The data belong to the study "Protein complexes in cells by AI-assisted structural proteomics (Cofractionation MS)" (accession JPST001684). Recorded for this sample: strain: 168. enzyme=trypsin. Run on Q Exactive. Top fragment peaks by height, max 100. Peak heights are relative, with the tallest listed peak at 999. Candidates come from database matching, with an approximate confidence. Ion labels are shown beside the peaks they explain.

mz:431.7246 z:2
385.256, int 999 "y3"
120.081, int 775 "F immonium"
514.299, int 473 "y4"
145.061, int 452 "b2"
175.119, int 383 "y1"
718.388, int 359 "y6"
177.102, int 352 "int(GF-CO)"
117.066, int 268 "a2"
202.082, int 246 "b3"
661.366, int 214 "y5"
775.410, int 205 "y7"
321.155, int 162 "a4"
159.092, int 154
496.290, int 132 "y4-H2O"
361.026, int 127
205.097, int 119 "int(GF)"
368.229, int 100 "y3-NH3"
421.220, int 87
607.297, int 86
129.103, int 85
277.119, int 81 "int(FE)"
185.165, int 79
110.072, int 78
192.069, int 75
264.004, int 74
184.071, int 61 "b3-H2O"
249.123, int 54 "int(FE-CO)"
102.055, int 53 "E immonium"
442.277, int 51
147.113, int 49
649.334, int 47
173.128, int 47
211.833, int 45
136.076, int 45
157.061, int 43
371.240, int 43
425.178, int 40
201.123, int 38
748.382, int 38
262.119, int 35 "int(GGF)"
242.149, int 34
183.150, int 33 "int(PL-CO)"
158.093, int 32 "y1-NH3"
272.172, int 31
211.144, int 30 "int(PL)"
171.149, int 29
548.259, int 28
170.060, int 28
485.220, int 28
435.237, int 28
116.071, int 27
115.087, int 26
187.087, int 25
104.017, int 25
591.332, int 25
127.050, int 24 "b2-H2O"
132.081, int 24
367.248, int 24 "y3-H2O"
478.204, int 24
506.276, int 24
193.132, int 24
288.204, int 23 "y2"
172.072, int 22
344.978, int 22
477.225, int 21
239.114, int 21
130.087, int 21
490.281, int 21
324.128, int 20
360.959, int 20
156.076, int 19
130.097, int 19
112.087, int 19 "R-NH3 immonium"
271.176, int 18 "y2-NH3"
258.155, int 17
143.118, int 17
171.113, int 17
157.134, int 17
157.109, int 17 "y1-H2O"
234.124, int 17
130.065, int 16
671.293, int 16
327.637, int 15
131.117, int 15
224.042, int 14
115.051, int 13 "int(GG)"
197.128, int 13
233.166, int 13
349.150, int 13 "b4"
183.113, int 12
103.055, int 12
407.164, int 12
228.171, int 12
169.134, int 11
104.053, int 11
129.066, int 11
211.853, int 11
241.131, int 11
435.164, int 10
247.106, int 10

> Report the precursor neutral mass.
A neutral mass of 861.435 Da follows from (m/z − 1.00728) × 2.

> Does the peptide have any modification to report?
No, there is none to report.

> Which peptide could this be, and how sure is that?
SGGFEPLR
Est. probability: 99%

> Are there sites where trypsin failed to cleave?
No missed cleavages.

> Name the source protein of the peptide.
Uncharacterized protein YxjG (yxjG, P42318), residues 290 to 297.

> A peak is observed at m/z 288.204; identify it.
m/z 288.204 represents y2, namely the last 2 residues (LR), charge 1+.

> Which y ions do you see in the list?
y1, y2, y3, y4, y5, y6 and y7.